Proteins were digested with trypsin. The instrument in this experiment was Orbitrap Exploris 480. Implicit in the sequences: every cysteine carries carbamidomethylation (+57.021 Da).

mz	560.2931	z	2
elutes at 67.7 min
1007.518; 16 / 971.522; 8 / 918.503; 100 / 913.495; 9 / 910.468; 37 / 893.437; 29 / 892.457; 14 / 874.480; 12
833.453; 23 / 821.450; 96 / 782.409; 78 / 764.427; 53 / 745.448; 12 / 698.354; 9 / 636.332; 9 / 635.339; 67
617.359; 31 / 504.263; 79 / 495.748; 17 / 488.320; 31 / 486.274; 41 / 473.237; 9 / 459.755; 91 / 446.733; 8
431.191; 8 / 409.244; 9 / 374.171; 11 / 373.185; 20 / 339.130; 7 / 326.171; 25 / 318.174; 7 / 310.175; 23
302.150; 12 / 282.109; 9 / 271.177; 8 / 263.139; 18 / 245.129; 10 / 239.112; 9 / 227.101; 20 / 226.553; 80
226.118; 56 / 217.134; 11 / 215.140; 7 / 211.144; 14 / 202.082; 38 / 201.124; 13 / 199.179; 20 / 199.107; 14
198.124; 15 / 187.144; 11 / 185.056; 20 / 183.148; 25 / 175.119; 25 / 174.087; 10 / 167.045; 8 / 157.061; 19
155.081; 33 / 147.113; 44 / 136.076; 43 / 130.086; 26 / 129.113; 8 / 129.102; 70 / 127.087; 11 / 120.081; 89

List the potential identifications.
SNPGFESLLR
Estimated probability: 99%

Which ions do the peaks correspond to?
- y1, 175.119
- y4, 488.320
- y5, 617.359
- y6, 764.427
- y7, 821.450
- y8, 918.503
- y8(2+), 459.755
- b2, 202.082
- y2-NH3, 271.177
- b2-NH3, 185.056
- b3-NH3, 282.109
- b4-NH3, 339.130
- a2, 174.087
- internal PGF, 302.150
- internal PGFE, 431.191
- F immonium, 120.081
- R immonium, 129.113